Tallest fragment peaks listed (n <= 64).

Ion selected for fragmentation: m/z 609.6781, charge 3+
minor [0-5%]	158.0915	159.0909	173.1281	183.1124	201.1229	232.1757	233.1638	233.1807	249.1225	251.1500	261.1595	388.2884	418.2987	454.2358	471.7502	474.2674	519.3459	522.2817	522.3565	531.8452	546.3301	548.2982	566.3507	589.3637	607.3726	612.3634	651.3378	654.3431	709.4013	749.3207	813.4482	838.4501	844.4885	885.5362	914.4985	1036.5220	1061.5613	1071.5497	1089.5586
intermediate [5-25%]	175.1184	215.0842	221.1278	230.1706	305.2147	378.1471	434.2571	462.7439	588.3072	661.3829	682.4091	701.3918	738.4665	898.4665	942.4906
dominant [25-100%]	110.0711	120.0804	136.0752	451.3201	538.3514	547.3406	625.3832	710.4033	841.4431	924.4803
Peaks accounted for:
| m/z | ion |
|---|---|
| 451.3201 | y1 +K[TMTpro] |
| 538.3514 | y2 +S |
| 625.3832 | y3 +S |
| 738.4665 | y4 +L |
| 885.5362 | y5 +F |
| 434.2571 | b1 +[TMTpro]-E |
| 547.3406 | b2 +I |
| 710.4033 | b3 +Y |
| 841.4431 | b4 +M |
| 942.4906 | b5 +T |
| 1089.5586 | b6 +F |
| 607.3726 | y3-H2O |
| 924.4803 | b5-H2O |
| 1071.5497 | b6-H2O |
| 519.3459 | a2 |
| 682.4091 | a3 |
| 813.4482 | a4 |
| 914.4985 | a5 |
| 1061.5613 | a6 |
| 173.1281 | int(LS-CO) |
| 183.1124 | int(LS-H2O) |
| 201.1229 | int(LS) |
| 221.1278 | int(TF-CO) |
| 233.1638 | int(FL-CO) |
| 249.1225 | int(TF) |
| 261.1595 | int(FL) |
| 120.0804 | Imm-F |
| 136.0752 | Imm-Y |
| 305.2147 | whole tag |
Proposed peptide: [TMTpro]-EIYMTFLSSK[TMTpro]
Estimated confidence: near certain, 99%
Modified residues: a TMTpro tag on the N-terminus and a TMTpro tag on K10; Monoisotopic mass: 1826.0145 Da; Error: -1.1 ppm; Explained intensity: 77%; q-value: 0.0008; From protein: Regulator of G-protein signaling 10 (RGS10, O43665); Position in protein: 92-101; Protein's organism: Homo sapiens; Precursor neutral mass: 1826.012 Da; Residues whose order the peaks leave open: none

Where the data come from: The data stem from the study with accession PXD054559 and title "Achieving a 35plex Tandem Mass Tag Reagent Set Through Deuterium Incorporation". Species: Homo sapiens. Sample conditions: material: cells. The peptides result from digestion with trypsin. Frag. method: HCD.